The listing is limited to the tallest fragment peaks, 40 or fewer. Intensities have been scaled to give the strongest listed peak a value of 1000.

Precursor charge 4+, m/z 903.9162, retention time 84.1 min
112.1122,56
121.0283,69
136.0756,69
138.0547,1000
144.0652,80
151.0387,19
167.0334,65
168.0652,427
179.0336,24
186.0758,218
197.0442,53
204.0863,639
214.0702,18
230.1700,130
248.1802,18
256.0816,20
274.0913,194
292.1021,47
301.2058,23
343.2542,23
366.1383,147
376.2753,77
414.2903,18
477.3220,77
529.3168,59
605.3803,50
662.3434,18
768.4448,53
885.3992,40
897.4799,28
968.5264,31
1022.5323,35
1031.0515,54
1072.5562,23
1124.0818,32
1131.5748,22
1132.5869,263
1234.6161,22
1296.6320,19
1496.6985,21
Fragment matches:
m/z 136.08: imm Y
m/z 138.05: ox HexNAc fragment
m/z 144.07: ox HexNAc fragment
m/z 168.07: ox HexNAc-2H2O
m/z 186.08: ox HexNAc-H2O
m/z 204.09: ox HexNAc
m/z 230.17: whole tag
m/z 301.21: b1
m/z 366.14: ox HexHexNAc
m/z 376.28: y1
m/z 414.29: b2
m/z 477.32: y2
m/z 529.32: b3
m/z 605.38: y3
m/z 768.44: y4
m/z 897.48: y5
m/z 968.53: y6
m/z 1031.05: Y0^2+
m/z 1131.57: y7
m/z 1132.59: Y1^2+
Sequences that fit:
* [+229.1629]-ALDNSSLYAEYQTK[+229.1629] carrying about 1550 Da of N-glycan of unsettled composition, taking the precursor as the M+2 isotope peak, probable

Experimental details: Derived from Equus caballus. Proteolysis was carried out with trypsin. Note that the instrument was Q Exactive Plus.